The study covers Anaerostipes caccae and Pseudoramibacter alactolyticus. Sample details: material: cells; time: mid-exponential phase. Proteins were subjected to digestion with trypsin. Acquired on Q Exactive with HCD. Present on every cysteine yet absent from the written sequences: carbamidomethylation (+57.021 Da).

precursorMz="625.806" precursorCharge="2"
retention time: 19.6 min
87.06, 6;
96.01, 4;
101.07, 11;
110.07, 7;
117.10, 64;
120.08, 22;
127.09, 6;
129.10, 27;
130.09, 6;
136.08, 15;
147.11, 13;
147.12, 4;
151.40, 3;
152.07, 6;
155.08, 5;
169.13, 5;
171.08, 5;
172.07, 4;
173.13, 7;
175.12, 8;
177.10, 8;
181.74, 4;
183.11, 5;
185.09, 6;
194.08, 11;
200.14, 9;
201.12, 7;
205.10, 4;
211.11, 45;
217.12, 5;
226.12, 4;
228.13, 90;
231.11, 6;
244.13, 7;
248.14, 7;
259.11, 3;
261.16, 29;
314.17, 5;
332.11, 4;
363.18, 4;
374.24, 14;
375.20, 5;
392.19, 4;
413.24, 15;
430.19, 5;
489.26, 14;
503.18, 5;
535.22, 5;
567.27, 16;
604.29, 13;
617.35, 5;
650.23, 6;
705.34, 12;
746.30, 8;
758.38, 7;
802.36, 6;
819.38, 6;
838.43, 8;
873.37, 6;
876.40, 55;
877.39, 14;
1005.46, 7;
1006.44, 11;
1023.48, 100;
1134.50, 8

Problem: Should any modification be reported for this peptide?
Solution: Negative.

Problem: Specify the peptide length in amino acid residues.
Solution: Residue count: 11.

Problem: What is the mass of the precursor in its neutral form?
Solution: (m/z − 1.00728) × 2 = 1249.597 Da.

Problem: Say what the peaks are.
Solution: {"87.06": "immonium N", "101.07": "immonium Q", "120.08": "immonium F", "129.10": "y1-H2O", "130.09": "y1-NH3", "147.11": "y1", "172.07": "int. GN", "177.10": "int. FG-CO", "200.14": "a2", "205.10": "int. FG", "211.11": "b2-NH3", "228.13": "b2", "244.13": "y2-NH3", "261.16": "y2", "332.11": "int. TDD", "374.24": "y3", "375.20": "b3", "430.19": "y8-NH3^2", "489.26": "y4", "567.27": "y10-H2O^2", "604.29": "y5", "705.34": "y6", "802.36": "y7-NH3", "819.38": "y7", "876.40": "y8", "1005.46": "y9-H2O", "1006.44": "y9-NH3", "1023.48": "y9", "1134.50": "y10-NH3"}

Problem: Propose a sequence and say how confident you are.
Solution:
#1 VQFGNTDDINK, probability 99%

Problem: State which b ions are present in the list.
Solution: b2 and b3.

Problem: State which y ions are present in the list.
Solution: y1, y2, y3, y4, y5, y6, y7, y8 and y9.